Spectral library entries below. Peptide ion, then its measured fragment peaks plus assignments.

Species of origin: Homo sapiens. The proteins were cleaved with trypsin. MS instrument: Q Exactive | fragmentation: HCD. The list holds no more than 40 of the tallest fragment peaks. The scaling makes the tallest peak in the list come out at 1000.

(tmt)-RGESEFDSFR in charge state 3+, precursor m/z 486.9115
120.081	1000 (Imm-F)
136.076	198
158.092	270 (y1-NH3)
175.119	769 (y1)
207.113	159
230.170	794 (intact tag)
248.181	302
272.172	230
272.674	248
293.185	135
301.207	233
316.190	162
344.214	112
367.271	165
376.276	420
380.711	317
394.708	348 (b5^2)
395.203	392
400.276	206
409.220	696 (y3)
409.292	546
426.267	135 (b2-NH3)
427.303	649
454.245	114
463.308	113
468.242	126 (b6^2)
524.247	325 (y4)
525.756	899 (b7^2)
555.310	286 (b3-NH3)
560.360	189
569.273	196 (b8^2)
572.396	250
579.297	266
636.318	169
642.341	213 (b4-NH3)
671.315	326 (y5)
771.386	291 (b5-NH3)
816.364	121
819.379	148
1050.510	122 (b7)
Confidence: 99%

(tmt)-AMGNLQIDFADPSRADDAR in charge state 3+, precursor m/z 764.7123
120.081	46 (Imm-F)
158.092	53 (y1-NH3)
175.119	152 (y1)
229.129	63 (y2-NH3)
230.170	152 (intact tag)
246.156	1000 (y2)
273.212	62 (a1)
301.207	123 (b1)
341.193	28 (int(PSR))
361.183	104 (y3)
432.247	73 (b2)
435.707	42 (y8-NH3^2)
444.220	340 (y8^2)
489.269	55 (b3)
527.258	123 (int(PSRAD))
547.247	36 (y5)
570.299	58
575.317	35 (a4)
603.312	268 (b4)
610.786	46 (y11^2)
624.274	31
625.256	39
642.284	411 (int(PSRADD))
688.401	52 (a5)
713.323	29
716.396	127 (b5)
731.332	41
733.422	28
773.355	32 (y7-NH3)
816.460	29 (a6)
827.399	53
844.454	156 (b6)
845.468	53
870.407	116 (y8-NH3)
887.432	57 (y8)
957.539	37 (b7)
975.416	53
1023.992	61 (b17^2)
1072.565	127 (b8)
1405.697	95 (b11)
Confidence: 99%

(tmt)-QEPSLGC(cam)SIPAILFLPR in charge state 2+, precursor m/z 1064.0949
169.097	102 (int(PA))
173.150	89
230.170	1000 (intact tag)
247.197	82
248.181	204
255.145	278 (y2-NH3)
272.171	313 (y2)
282.182	87 (int(IPA))
330.234	399 (a1)
358.229	908 (b1)
368.229	66 (y3-NH3)
376.275	88
395.266	70 (int(IPAI))
444.301	67
459.275	564 (a2)
487.272	967 (b2)
532.326	95 (y4)
542.332	69 (int(PAILF))
543.370	91
645.406	63 (y5)
671.356	171 (b4)
756.447	103 (a5)
784.441	94 (b5)
841.460	92 (b6)
926.583	320 (y8)
1001.494	79 (b7)
1055.588	187 (precursor-NH3^2)
1070.520	73 (b8-H2O)
1088.524	271 (b8)
1201.610	265 (b9)
1298.654	73 (b10)
1343.748	262 (y12)
1544.885	62
1640.920	715 (y15)
1641.920	875 (y15 M+1)
1770.963	173
1970.043	78
1971.051	207
1973.072	406
2031.023	66
Confidence: 99%

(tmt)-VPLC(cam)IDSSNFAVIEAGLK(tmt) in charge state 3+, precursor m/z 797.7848
120.081	303 (Imm-F)
133.043	101 (Imm-C(cam))
183.150	98
185.165	77
229.119	79 (int(ID))
230.171	572 (intact tag)
243.134	94 (int(IE))
301.245	166 (a1)
329.239	570 (b1)
350.207	240
361.245	93
371.175	87 (int(PLC(cam)))
376.277	898 (y1)
406.750	113
489.361	269 (y2)
505.321	77
507.779	189
539.377	418 (b3)
546.383	1000 (y3)
599.288	90 (int(PLC(cam)ID))
608.401	114
617.421	654 (y4)
675.310	86
681.851	680
699.408	626 (b4)
717.404	179
728.454	84 (y5-H2O)
746.463	488 (y5)
774.380	133
812.493	367 (b5)
859.547	377 (y6)
927.520	362 (b6)
947.466	224
958.615	155 (y7)
1014.552	146 (b7)
1029.654	86 (y8)
1083.575	104 (b8-H2O)
1101.585	127 (b8)
1215.627	275 (b9)
1433.732	99 (b11)
Confidence: 99%